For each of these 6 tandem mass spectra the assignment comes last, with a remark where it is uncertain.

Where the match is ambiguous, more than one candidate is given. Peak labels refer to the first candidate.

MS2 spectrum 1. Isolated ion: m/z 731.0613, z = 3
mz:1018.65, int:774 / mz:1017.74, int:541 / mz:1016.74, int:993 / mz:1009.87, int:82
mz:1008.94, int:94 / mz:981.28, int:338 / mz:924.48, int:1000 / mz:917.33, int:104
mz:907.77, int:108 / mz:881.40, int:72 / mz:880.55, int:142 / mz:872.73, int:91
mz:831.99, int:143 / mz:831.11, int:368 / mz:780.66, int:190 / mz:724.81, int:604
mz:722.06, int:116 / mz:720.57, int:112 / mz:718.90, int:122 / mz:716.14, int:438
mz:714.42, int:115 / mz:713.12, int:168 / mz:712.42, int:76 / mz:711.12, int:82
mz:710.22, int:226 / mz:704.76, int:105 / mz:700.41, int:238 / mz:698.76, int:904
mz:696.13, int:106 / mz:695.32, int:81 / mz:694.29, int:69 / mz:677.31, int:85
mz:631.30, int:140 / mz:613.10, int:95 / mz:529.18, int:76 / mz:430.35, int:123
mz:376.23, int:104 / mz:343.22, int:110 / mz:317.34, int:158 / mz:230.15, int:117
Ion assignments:
376.23  y1
317.34  y3++
613.10  y9++
780.66  y12++
831.11  y13++
880.55  y14++
343.22  b1
430.35  b2
529.18  b3
714.42  b12++
907.77  b15++
724.81  p-H2O+++
Match: (+229.16)-LSVTTFSSSGAC(+57.02)ETRK(+229.16) picked at isotope +2 75% / something unlisted 25%

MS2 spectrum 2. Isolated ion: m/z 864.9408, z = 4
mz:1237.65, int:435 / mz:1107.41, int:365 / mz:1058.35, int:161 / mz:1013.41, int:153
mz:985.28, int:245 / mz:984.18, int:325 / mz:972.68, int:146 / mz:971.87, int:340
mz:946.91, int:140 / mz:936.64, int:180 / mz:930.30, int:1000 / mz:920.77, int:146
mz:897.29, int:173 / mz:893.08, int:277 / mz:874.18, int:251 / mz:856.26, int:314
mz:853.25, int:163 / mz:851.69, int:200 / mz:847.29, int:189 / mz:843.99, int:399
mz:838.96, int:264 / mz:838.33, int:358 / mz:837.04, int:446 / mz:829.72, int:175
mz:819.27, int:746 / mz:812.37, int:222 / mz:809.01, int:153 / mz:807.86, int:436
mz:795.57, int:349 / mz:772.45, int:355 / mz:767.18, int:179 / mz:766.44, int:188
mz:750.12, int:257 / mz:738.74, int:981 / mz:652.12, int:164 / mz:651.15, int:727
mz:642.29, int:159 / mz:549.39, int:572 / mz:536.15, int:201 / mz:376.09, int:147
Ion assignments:
376.09  y1
536.15  y2
651.15  y3
750.12  y4
984.18  y6
856.26  b5
549.39  b7++
807.86  b11++
893.08  b13++
936.64  b14++
971.87  b15++
1107.41  b18++
838.33  b5-H2O
837.04  y5 or y14++
652.12  y3 13C
985.28  y6 13C
Match: (+229.16)-LRPPYQIPMC(+57.02)ELGSAN(+0.98)GVTSAFSVDC(+57.02)K(+229.16) 85% / something unlisted 15%

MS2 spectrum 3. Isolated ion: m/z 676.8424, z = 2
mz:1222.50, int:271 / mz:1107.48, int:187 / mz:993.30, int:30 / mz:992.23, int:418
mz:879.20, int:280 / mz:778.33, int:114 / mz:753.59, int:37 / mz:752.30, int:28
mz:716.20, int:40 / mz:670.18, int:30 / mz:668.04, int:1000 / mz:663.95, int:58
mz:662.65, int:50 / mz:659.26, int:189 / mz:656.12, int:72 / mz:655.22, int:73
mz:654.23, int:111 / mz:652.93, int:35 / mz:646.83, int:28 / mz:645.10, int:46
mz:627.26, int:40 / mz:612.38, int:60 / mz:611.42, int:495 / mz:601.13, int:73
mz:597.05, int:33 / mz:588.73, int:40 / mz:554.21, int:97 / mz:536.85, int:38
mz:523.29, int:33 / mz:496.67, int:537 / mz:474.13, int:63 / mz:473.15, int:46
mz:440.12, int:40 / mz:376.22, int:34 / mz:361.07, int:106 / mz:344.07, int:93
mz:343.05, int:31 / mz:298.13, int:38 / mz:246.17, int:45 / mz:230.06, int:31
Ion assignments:
246.17  y2
361.07  y3
474.13  y4
752.30  y6
601.13  b3
716.20  b4
879.20  b5
992.23  b6
1107.48  b7
343.05  y3-H2O
344.07  y3-NH3
668.04  p-H2O++
993.30  b6 13C
Match: (+229.16)-ELEDYIDNL 99%

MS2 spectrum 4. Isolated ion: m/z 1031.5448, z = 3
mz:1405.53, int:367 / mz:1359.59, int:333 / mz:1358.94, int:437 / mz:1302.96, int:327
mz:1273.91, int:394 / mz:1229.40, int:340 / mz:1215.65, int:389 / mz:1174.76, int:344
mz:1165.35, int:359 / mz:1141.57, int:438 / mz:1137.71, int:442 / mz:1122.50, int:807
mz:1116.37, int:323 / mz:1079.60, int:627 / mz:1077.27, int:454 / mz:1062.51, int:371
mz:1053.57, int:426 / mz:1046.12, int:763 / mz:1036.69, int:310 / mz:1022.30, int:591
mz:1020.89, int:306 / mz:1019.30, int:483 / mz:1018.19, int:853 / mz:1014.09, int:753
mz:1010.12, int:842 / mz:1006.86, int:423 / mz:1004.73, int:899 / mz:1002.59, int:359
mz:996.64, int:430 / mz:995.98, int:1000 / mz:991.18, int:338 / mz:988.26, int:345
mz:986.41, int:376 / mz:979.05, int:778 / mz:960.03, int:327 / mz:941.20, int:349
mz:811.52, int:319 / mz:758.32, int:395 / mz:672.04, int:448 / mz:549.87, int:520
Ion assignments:
1004.73  y6
811.52  y11++
1079.60  y15++
549.87  b7++
672.04  b9++
1174.76  b17++
1302.96  b19++
1359.59  b20++
Match: (+229.16)-H(+57.02)GLEVIYMIEPIDEYC(+57.02)VQQLK(+229.16) 35% / something unlisted 65%

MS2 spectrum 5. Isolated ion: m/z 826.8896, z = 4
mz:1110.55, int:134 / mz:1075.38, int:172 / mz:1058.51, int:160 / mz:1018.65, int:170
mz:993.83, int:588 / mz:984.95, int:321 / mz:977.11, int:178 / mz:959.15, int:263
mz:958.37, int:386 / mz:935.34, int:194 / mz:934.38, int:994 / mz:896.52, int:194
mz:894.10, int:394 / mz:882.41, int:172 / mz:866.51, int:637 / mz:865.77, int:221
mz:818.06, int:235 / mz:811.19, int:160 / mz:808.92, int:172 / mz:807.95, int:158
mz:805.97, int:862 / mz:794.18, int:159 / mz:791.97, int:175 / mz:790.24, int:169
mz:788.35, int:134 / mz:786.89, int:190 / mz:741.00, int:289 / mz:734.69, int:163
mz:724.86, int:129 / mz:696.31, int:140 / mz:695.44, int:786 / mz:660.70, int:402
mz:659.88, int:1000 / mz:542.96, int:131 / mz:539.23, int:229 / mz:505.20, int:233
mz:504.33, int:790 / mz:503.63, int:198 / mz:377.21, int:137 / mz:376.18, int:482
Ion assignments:
376.18  y1
504.33  y2
542.96  y6++
894.10  y12++
958.37  y13++
993.83  y14++
659.88  b10++
695.44  b11++
1018.65  b16++
1075.38  b17++
1110.55  b18++
807.95  b13-H2O++
377.21  y1 13C
505.20  y2 13C
Match: (+229.16)-EMMDQAAAQLAQDNC(+57.02)ELAC(+57.02)C(+57.02)FIQK(+229.16) picked at isotope +1 90%

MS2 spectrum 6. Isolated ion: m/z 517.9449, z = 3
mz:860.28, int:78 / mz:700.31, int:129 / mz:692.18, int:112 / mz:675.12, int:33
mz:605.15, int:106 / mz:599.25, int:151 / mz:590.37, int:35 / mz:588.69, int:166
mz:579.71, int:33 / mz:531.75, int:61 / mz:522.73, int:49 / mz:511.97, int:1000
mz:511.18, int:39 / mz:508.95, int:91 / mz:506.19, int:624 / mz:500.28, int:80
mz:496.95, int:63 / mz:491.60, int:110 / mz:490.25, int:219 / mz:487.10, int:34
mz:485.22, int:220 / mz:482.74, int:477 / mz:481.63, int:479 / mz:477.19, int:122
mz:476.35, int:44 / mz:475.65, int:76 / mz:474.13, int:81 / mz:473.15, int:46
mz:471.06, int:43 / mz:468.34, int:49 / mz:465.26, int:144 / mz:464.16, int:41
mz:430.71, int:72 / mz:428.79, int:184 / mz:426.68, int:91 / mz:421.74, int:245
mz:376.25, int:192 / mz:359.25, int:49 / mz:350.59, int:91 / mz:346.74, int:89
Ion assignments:
376.25  y1
490.25  y2
692.18  y4
346.74  y4++
426.68  y5++
477.19  y6++
471.06  b2
599.25  b4
700.31  b5
350.59  b5++
860.28  b6
430.71  b6++
474.13  b7++
531.75  b8++
588.69  b9++
473.15  y2-NH3
511.18  b3-NH3
421.74  b6-H2O++
465.26  b7-H2O++
522.73  b8-H2O++
579.71  b9-H2O++
500.28  a3
605.15  y3 or y9++
511.97  p-H2O+++
Match: (+229.16)-LQGATC(+57.02)SN(+0.98)NK(+229.16) 85% / (+229.16)-LQGATC(+57.02)SNN(+0.98)K(+229.16) 10%
The doubt is over which residue is modified.

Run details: The sample was obtained from Mus musculus. The study asks how loss of sacsin, the protein mutated in the inherited cerebellar ataxia ARSACS, causes cellular deficits. Sacsin knockout and wild type human SH-SY5Y cells and mouse primary cortical neurons were profiled by proteome, phosphoproteome, kinome and surfaceome analyses. The single run here is a TMT-multiplexed primary neuron proteome search result that combines both genotypes. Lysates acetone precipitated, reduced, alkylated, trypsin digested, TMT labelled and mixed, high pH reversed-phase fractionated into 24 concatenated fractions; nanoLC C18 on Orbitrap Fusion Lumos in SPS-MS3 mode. The peptides come from proteins digested with trypsin. Fragmentation was done with CID. Expect fragment mass errors of up to 0.5 m/z.